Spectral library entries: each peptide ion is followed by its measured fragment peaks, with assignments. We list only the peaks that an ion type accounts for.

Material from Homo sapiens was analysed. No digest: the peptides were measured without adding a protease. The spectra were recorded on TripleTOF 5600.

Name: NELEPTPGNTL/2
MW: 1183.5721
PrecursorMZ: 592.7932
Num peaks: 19
215.137 25 y_2-H2O
226.084 29 b_2-H2O
233.147 24 y_2
244.095 100 b_2
269.125 40 PGN internal
329.186 35 a_3
357.175 55 b_3
370.170 26 TPGN internal
386.197 10 y_4-H2O
483.253 47 y_5-H2O
484.240 23 y_5-NH3
486.217 43 b_4
501.272 76 y_5
568.272 12 PTPGNT internal
681.357 15 y_7-H2O
684.314 9 b_6
699.362 12 y_7
810.385 9 y_8-H2O
1053.495 10 b_10
Reliability: 0.99

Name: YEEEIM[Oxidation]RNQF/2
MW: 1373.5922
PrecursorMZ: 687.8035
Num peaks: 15
136.077 75 Imm-Y
265.119 100 a_2
293.112 64 b_2
422.159 9 b_3
551.196 10 b_4
564.286 18 y_4
647.325 33 y_5-CH4SO
711.334 22 y_5
824.417 9 y_6
953.448 14 y_7
967.408 8 b_7
1018.495 24 y_8-CH4SO
1064.485 22 y_8-H2O
1082.498 35 y_8
1209.515 18 b_9
Reliability: 0.99

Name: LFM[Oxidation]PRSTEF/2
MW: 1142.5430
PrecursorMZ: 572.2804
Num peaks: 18
70.067 6 Imm-P
86.100 46 Imm-L/I
120.083 60 Imm-F
166.089 41 y_1
233.167 100 a_2
261.162 43 b_2
277.118 7 y_2-H2O
408.200 6 b_3
718.351 7 y_6-H2O
736.368 91 y_6
865.381 16 y_7-H2O
883.398 93 y_7
914.481 5 b_8-CH4SO
960.459 7 b_8-H2O
966.469 11 y_8-CH4SO
978.465 27 b_8
1030.471 9 y_8
1143.557 56 p
Reliability: 0.95

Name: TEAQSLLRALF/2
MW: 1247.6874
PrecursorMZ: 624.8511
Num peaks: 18
166.088 19 y_1
203.103 100 a_2
231.096 65 b_2
284.120 10 b_3-H2O
302.133 22 b_3
430.196 11 b_4
506.304 21 y_4
619.392 24 y_5
732.478 17 y_6
819.507 83 y_7
881.479 17 b_8-H2O
899.497 31 b_8
929.549 31 y_8-H2O
947.563 16 y_8
970.533 78 b_9
1000.586 20 y_9-H2O
1018.608 51 y_9
1083.598 15 b_10
Reliability: 0.99